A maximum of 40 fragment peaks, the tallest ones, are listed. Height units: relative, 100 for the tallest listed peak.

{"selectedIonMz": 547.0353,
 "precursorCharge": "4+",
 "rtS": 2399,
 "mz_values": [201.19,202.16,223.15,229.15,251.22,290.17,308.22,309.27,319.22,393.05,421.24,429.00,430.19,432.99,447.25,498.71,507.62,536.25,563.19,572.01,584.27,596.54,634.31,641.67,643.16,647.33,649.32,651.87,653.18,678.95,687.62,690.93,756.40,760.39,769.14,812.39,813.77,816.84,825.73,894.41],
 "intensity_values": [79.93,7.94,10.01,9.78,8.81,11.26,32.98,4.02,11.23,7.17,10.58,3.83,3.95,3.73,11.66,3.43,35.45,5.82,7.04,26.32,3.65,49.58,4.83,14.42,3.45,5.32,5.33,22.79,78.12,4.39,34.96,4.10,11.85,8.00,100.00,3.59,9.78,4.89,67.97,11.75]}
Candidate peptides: {"DLGLHIYAC(cam)ETRPVLQGSR": "confident"}
Chemical formula: C94H153N29O29S; Precursor error: +0.5 ppm; Protein: Methylthioribose-1-phosphate isomerase (mtnA, O31662); Neutral mass: 2184.112 Da; Order not fixed by the main ion series: T11-R12, P13-V14, G17-R19
Marked peaks: a2 = 201.19 | b2 = 229.15 | y3 = 319.22 | y4-NH3 = 430.19 | y4 = 447.25 | y9^2 = 507.62 | b5 = 536.25 | y10^2 = 572.01 | y15^3 = 596.54 | y16^3 = 634.31 | b6 = 649.32 | y11^2 = 651.87 | y17^3 = 653.18 | y12^2 = 687.62 | y18^3 = 690.93 | y7 = 756.40 | y13^2 = 769.14 | b7 = 812.39 | b14^2 = 813.77 | y14^2 = 825.73 | y15^2 or y8-H2O = 894.41

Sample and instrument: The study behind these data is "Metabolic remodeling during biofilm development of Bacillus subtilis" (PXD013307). Organism of origin: Bacillus subtilis subsp. subtilis NCIB 3610 = ATCC 6051 = DSM 10. The sample: strain: NCIB 3610; material: pellicle biofilm cells; time: 28 h. The peptides result from digestion with trypsin. The fragments were produced by HCD. Fragments were measured at unit resolution, so match them within 0.5 m/z.